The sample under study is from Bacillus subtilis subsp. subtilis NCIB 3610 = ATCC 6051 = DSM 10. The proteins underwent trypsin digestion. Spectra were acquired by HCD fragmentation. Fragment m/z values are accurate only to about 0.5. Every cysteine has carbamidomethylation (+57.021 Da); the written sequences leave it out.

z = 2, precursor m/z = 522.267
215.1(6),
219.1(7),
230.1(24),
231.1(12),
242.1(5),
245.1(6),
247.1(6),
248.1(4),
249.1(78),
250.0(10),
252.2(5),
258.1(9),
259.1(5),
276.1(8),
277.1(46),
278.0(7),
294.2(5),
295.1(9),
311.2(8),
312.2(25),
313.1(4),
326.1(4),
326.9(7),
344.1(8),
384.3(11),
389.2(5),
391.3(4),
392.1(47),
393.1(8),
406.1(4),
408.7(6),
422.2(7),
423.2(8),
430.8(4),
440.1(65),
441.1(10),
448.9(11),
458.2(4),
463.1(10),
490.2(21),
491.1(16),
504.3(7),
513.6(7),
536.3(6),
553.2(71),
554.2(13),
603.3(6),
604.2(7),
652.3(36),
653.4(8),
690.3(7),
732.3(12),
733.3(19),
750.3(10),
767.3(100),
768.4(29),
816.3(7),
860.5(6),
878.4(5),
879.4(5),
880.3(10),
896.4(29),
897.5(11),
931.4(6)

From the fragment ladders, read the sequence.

With m/z 522.267 and charge 2+, the precursor has a neutral mass of 1042.519 Da.

The y series is read from the C-terminus and starts from water plus a proton (19.018):
y2 312.2: +293.2 = a gap that could be H + R
y3 440.1: +127.9 = K/Q
y4 553.2: +113.1 = L/I
y5 652.3: +99.1 = V
y6 767.3: +115.0 = D
y7 896.4: +129.1 = E
Gap from the last y ion to MH+: 147.1 = F

b ladder (N-terminus first), start = proton (1.007):
b2 277.1: +276.1 = a gap that could be E + F, or E + M(+15.99), or L/I + Y
b3 392.1: +115.0 = D
b5 604.2: +212.1 = a gap that could be D + P, or L/I + V
b6 732.3: +128.1 = K/Q
MH+ minus water minus the last b ion: 293.2 = a gap that could be H + R

Putting the steps together: FEDVL(K/Q)[gap 293.2]. This is not a full sequence. I and L are not distinguished.

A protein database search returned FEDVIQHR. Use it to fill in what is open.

293.2 = HR (calculated 293.160)
Calculated mass 1042.520 Da; observed 1042.519 Da.

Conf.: 99%
Fragment assignments:
| m/z | ion |
|---|---|
| 249.1 | a2 |
| 277.1 | b2 |
| 294.2 | y2-H2O |
| 295.1 | y2-NH3 |
| 312.2 | y2 |
| 384.3 | y6^2+ |
| 392.1 | b3 |
| 393.1 | b3 13C |
| 422.2 | y3-H2O |
| 423.2 | y3-NH3 |
| 440.1 | y3 |
| 441.1 | y3 13C |
| 448.9 | y7^2+ |
| 536.3 | y4-NH3 |
| 553.2 | y4 |
| 554.2 | y4 13C |
| 604.2 | b5 |
| 652.3 | y5 |
| 653.4 | y5 13C |
| 732.3 | b6 |
| 750.3 | y6-NH3 |
| 767.3 | y6 |
| 768.4 | y6 13C |
| 878.4 | y7-H2O |
| 896.4 | y7 |
| 897.5 | y7 13C |